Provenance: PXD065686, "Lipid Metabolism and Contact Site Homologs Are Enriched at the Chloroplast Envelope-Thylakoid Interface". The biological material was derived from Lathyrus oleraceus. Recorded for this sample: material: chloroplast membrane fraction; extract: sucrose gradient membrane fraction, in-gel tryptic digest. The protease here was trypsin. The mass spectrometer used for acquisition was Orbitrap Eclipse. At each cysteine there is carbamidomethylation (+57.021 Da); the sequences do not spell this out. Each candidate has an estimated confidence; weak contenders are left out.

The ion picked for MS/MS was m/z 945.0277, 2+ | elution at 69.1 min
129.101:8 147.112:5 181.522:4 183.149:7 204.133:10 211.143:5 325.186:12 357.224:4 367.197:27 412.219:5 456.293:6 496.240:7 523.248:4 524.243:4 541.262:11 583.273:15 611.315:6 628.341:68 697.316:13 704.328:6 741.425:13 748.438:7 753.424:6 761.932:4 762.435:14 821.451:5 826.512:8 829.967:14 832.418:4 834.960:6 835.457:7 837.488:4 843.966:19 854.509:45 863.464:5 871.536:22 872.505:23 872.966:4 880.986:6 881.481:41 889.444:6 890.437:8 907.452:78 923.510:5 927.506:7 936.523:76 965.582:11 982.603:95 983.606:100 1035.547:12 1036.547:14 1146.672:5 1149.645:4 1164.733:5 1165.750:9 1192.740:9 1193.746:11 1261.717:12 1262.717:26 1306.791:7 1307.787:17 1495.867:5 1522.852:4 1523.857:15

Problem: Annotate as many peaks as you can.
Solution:
147.11 → y1 +K
204.13 → y2 +G
367.20 → y3 +Y
496.24 → y4 +E
583.27 → y5 +S
697.32 → y6 +N
907.45 → y8 +PL
1035.55 → y9 +K
1261.72 → y11 +LL
357.22 → b3 +RTV
456.29 → b4 +V
628.34 → b6 +GD
741.43 → b7 +L
854.51 → b8 +L
982.60 → b9 +K
1192.74 → b11 +PL
1306.79 → b12 +N
1522.85 → b14 +SE
761.93 → b14^2+
129.10 → y1-H2O
889.44 → y8-H2O
611.32 → b6-NH3
837.49 → b8-NH3
965.58 → b9-NH3
753.42 → b14-NH3^2+
863.46 → b16-NH3^2+
826.51 → a8
183.15 → internal PL-CO
211.14 → internal PL
325.19 → internal PLN
412.22 → internal PLNS
541.26 → internal PLNSE
704.33 → internal PLNSEY
983.61 → b9 iso1
1036.55 → y9 iso1
1193.75 → b11 iso1

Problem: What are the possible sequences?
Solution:
  RTVVGDLLKPLNSEYGK: almost certain

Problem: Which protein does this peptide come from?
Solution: Photosystem II reaction center protein H (psbH, D5MAL9, Pisum sativum), residues 16 to 32.

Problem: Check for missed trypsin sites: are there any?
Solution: 1; cleavage was missed after R1.

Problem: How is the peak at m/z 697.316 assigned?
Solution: That's y6 at m/z 697.316, in other words the last 6 residues (NSEYGK), charge 1+.